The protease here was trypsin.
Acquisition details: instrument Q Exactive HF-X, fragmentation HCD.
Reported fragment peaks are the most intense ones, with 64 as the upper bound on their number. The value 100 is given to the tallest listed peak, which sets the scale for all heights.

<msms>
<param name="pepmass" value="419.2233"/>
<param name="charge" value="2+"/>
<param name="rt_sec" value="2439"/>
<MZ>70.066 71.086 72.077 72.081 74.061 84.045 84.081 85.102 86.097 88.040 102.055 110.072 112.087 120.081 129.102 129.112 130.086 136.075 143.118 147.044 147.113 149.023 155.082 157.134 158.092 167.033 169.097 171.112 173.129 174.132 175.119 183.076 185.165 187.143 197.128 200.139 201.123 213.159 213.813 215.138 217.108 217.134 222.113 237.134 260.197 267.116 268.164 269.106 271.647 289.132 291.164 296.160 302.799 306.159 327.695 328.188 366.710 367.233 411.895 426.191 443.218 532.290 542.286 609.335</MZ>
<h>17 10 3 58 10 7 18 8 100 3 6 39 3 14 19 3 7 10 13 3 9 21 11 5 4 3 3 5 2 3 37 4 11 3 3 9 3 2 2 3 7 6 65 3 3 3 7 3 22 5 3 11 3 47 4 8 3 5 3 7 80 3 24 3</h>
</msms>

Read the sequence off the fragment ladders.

Charge 2+ and m/z 419.2233 put the neutral mass of the precursor at 836.432 Da.

y ladder as read from the C-terminus, with water plus a proton (19.018) as the base:
y1 175.119: +156.101 = R
y2 306.159: +131.040 = M
y3 443.218: +137.059 = H
y4 542.286: +99.068 = V
Gap between the last y ion and the whole peptide (MH+): 295.15 = residues left unassigned

b ions read from the N-terminal end; the starting point is a proton (1.007):
b? 183.076: +182.069 = residues left unassigned
b? 296.160: +113.084 = L/I
b? 532.290: +236.130 = maybe H + V; order not shown
Step from the last b ion to MH+ less water: 287.14 = maybe M + R, or T + W; order not shown

Reading, N- to C-terminus: [gap 182.069]LVHMR (unresolved stretches are given as masses). Read L as L or I.

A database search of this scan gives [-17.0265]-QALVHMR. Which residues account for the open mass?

182.069 Da is [-17.0265]-QA, whose residues add up to 182.069.
Its calculated mass is 836.433 Da, and the precursor gives 836.432.

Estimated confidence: almost certain, 99%
Peak annotations: 175.12 is y1 | 306.16 is y2 | 443.22 is y3 | 542.29 is y4 | 271.65 is y4++ | 328.19 is y5++ | 183.08 is b2 | 296.16 is b3 | 532.29 is b5 | 158.09 is y1-NH3 | 289.13 is y2-NH3 | 426.19 is y3-NH3 | 84.05 is a1 | 155.08 is a2 | 268.16 is a3 | 185.17 is LV-CO internal | 213.16 is LV internal | 237.13 is VH internal | 269.11 is HM internal | 72.08 is V immonium | 86.10 is L/I immonium | 110.07 is H immonium | 112.09 is R-NH3 immonium | 129.11 is R immonium